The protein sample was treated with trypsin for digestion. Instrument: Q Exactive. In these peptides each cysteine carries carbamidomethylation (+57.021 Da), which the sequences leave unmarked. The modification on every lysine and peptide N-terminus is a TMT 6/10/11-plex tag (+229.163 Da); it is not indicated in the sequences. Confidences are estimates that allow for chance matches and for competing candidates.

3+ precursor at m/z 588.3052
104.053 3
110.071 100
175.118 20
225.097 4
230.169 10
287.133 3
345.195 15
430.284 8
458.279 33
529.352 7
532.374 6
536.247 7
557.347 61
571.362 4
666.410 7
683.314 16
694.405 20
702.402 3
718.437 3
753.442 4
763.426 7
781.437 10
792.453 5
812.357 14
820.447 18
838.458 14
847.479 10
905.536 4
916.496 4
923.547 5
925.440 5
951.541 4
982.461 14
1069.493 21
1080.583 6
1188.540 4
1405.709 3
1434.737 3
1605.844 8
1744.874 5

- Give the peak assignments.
  104.053 [imm(M)], 110.071 [imm(H)], 175.118 [y1], 225.097 [int. HS], 230.169 [cleaved tag], 287.133 [y2-NH3], 345.195 [b1], 430.284 [a2], 458.279 [b2], 529.352 [a3], 536.247 [y4], 557.347 [b3], 666.410 [a4], 683.314 [y5], 694.405 [b4], 753.442 [a5], 763.426 [b5-H2O], 781.437 [b5], 812.357 [y6], 820.447 [b6-H2O], 838.458 [b6], 923.547 [a7], 925.440 [y7], 951.541 [b7], 982.461 [y8], 1069.493 [y9], 1080.583 [b8], 1188.540 [y10-H2O]

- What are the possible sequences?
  {"DIVHSGLEFTMER": 0.99}

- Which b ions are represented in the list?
  b1, b2, b3, b4, b5, b6, b7 and b8.

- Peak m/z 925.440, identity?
  It is y7 at m/z 925.440: the last 7 residues (LEFTMER), charge 1+.